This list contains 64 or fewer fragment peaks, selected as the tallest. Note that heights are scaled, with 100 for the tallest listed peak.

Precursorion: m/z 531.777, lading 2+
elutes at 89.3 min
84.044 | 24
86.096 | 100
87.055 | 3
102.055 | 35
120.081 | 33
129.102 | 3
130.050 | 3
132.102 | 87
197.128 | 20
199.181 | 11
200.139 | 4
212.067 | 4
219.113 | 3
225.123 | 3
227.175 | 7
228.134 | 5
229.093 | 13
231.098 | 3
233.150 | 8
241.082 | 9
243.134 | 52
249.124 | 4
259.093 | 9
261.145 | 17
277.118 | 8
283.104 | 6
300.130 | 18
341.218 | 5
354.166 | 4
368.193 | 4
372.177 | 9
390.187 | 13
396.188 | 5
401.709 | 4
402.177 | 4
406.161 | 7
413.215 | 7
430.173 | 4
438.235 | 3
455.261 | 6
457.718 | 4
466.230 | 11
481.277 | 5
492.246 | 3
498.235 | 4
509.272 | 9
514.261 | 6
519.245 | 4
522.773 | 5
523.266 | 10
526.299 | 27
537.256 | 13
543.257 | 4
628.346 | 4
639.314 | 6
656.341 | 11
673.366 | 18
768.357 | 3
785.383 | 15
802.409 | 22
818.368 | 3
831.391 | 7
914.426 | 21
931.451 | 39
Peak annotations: [(84.044, "immonium E-18"), (86.096, "immonium L/I"), (87.055, "immonium N"), (102.055, "immonium E"), (120.081, "immonium F"), (132.102, "y1"), (199.181, "a2"), (200.139, "int LN-28"), (219.113, "int AF"), (227.175, "b2"), (228.134, "int LN"), (229.093, "int NN"), (231.098, "int EE-28"), (241.082, "int EE-18"), (243.134, "y2-18"), (249.124, "int FE-28"), (259.093, "int EE"), (261.145, "y2"), (277.118, "int FE"), (300.130, "int NNA"), (341.218, "b3"), (372.177, "y3-18"), (390.187, "y3"), (406.161, "int FEE"), (413.215, "int LNNA"), (438.235, "b4-17"), (455.261, "b4"), (509.272, "b5-17"), (519.245, "y4-18"), (522.773, "prec-18(2+)"), (523.266, "prec-17(2+)"), (526.299, "b5"), (537.256, "y4"), (656.341, "b6-17"), (673.366, "b6"), (785.383, "b7-17"), (802.409, "b7"), (818.368, "y7-18"), (914.426, "b8-17"), (931.451, "b8")]
What it could be:
  LLNNAFEEL - 0.99
Modified residues: none | Formula: C48H75N11O16 | Theoretical neutral mass: 1061.5393 Da | Matched intensity: 84% | Protein: DNA replication licensing factor MCM3 (MCM3, P25205) | Position in protein: 65-73 | Measured neutral mass: 1061.539 Da

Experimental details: The sample analysed here came from Homo sapiens. Sample conditions: run type: fraction series; strain: SK-N-MC expressing HLA-A*02:01; material: cells; health: Ewing sarcoma; treatment: interferon gamma; dose: 100 IU/mL; time: 24 h; extract: HLA class I peptides (bb7.2 immunoprecipitation); fraction: 7. Peptides analyzed as is, no protease digest. Acquisition details: instrument Orbitrap Fusion, fragmentation HCD.